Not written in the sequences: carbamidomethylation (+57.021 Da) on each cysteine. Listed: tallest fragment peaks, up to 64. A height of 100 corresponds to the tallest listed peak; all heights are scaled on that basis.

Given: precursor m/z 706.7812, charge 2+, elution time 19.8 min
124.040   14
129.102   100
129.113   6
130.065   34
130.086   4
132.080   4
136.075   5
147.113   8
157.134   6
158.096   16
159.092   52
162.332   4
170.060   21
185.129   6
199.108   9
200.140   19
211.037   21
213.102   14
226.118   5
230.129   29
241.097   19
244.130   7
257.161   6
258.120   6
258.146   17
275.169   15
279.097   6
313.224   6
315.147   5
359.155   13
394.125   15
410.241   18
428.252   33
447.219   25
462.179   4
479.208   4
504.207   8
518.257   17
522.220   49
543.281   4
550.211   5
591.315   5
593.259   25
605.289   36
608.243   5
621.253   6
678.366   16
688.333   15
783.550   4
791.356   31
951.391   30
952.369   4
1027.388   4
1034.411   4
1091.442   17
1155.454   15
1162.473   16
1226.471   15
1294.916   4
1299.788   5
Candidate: WAGM[Oxidation]CGESAGDQK
Confidence in the match: near certain, 99%
Modified residues: oxidation on M4 | Formula: C56H85N17O22S2 | Calculated mass: 1411.5497 Da | Precursor mass error: -1.3 ppm | Share of listed intensity explained: 50% | Source protein: Phosphoenolpyruvate-protein phosphotransferase (ptsI, Q183J1) | Residues: 497-509 | Species: Clostridioides difficile | Measured neutral mass: 1411.548 Da
Fragment matches:
147.113 → y1
275.169 → y2
447.219 → y4
518.257 → y5
605.289 → y6
791.356 → y8
951.391 → y9
1155.454 → y11
1226.471 → y12
258.120 → b2
315.147 → b3
462.179 → b4
129.102 → y1-H2O
130.086 → y1-NH3
257.161 → y2-H2O
258.146 → y2-NH3
359.155 → y7-NH3(2+)
1091.442 → y11-CH4SO
1162.473 → y12-CH4SO
230.129 → a2
159.092 → W immonium

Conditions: Sampled organism(s): Clostridioides difficile 630. Recorded for this sample: strain: 630; material: spores; extract: total spore proteins, urea 8 M. The protein sample was treated with trypsin for digestion. The spectra come from Q Exactive HF, and fragmentation was by HCD.